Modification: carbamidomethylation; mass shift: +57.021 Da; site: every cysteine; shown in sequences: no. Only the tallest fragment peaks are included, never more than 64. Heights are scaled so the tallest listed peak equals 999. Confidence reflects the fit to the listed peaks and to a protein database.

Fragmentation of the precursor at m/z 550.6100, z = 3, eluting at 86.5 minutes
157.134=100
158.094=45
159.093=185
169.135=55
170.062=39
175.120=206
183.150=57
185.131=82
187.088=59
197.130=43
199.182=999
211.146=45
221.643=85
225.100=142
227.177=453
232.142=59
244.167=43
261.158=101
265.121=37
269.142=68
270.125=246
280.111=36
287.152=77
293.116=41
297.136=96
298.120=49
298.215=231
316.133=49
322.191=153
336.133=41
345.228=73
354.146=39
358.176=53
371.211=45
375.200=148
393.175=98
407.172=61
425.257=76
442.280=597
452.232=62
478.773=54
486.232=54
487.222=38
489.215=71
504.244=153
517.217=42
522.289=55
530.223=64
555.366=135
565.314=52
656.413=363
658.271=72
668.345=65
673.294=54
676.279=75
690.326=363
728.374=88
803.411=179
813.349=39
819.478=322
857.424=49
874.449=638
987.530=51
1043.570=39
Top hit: QWYESHYTLPLGR
Probability correct: 99%
PTMs: none | Chemical formula: C77H108N20O21 | Mass error: +5.1 ppm | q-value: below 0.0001 | Protein: 40S ribosomal protein S8 (RpS8, Q5UAN6) | Residues: 111-123 | Organism: Bombyx mori | Order not shown by the fragments: Q1-W2, Y3-E4
Explained peaks: 175.120 -> y1 +R, 232.142 -> y2 +G, 345.228 -> y3 +L, 442.280 -> y4 +P, 221.643 -> y4++, 555.366 -> y5 +L, 656.413 -> y6 +T, 819.478 -> y7 +Y, 478.773 -> y8++ +H, 1043.570 -> y9 +S, 522.289 -> y9++, 668.345 -> y11++ +YE, 158.094 -> y1-NH3, 425.257 -> y4-NH3, 297.136 -> b2-H2O, 298.120 -> b2-NH3, 676.279 -> b5-H2O, 407.172 -> b6-H2O++, 287.152 -> a2, 336.133 -> internal-ESH-H2O, 354.146 -> internal-ESH, 489.215 -> internal-SHYT, 159.093 -> imm. W
Probable second peptide in the scan: LIALWENNK [z=2] - 227.177 -> b2, 261.158 -> y2, 298.215 -> b3, 375.200 -> y3, 504.244 -> y4, 690.326 -> y5, 803.411 -> y6, 874.449 -> y7, 987.530 -> y8

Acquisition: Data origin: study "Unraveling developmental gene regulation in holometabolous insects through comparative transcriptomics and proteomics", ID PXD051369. The sample derives from Bombyx mori. Experimental condition: material: whole animal; time: egg, freshly laid (white); stage: egg. Digestion enzyme: trypsin. Fragment spectra were generated by HCD and measured on Orbitrap Exploris 480.